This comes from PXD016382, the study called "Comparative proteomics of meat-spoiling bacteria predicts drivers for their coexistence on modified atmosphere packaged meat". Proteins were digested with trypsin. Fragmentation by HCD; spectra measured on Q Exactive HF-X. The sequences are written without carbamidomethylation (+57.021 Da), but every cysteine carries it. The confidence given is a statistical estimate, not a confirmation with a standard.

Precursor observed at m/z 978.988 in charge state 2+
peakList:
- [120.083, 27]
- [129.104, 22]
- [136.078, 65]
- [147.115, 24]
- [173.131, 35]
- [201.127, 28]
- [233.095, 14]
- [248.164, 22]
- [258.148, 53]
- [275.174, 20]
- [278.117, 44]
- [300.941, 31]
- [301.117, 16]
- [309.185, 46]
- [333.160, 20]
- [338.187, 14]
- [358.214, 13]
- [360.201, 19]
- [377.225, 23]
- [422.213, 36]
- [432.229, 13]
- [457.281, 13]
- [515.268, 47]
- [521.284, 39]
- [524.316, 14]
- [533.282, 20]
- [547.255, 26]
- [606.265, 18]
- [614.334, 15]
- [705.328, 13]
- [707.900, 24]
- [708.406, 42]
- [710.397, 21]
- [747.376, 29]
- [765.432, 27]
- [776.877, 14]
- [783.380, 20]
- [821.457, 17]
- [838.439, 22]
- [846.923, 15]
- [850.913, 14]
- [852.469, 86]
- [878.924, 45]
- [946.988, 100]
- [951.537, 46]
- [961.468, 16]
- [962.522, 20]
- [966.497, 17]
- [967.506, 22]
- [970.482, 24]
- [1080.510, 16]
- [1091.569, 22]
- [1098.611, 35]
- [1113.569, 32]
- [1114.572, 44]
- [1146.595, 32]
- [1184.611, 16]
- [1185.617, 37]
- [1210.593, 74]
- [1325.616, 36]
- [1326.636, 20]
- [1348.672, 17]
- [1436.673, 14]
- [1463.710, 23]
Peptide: TVGFGAVDPSKDFDVM(+15.99)QK
Assignment confidence: 0.99
PTMs: oxidation on M16 | Formula: C86H133N21O29S | Theoretical neutral mass: 1955.9299 Da | Cleavages seen: 11 of 17 | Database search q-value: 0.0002 | Precursor neutral mass: 1955.961 Da | Order not fixed by the main ion series: T1-V2, G5-A6, P9-D12, F13-D14
Explained peaks:
946.988: precursor-CH4SO++
1210.593: y10+
258.148: b3+
515.268: b6-H2O+
878.924: y16++
521.284: y4+
422.213: y3+
1325.616: y11+
173.131: a2+
1146.595: y10-CH4SO+
747.376: b8+
201.127: b2+
120.083: Imm-F
970.482: precursor-NH3++
147.115: y1+
129.104: y1-H2O+
333.160: int GFGA
783.380: y6+
275.174: y2+
533.282: b6+
614.334: b7-H2O+
846.923: y16-CH4SO++
776.877: y14++
1436.673: b14+
457.281: y4-CH4SO+
358.214: y3-CH4SO+
Probably mixed in: YNSEDYAFQEGQYLTK [z=2] - y2+ 248.164, b2+ 278.117, y4+ 524.316, y7+ 838.439, y8+ 966.497, y9+ 1113.569, y10+ 1184.611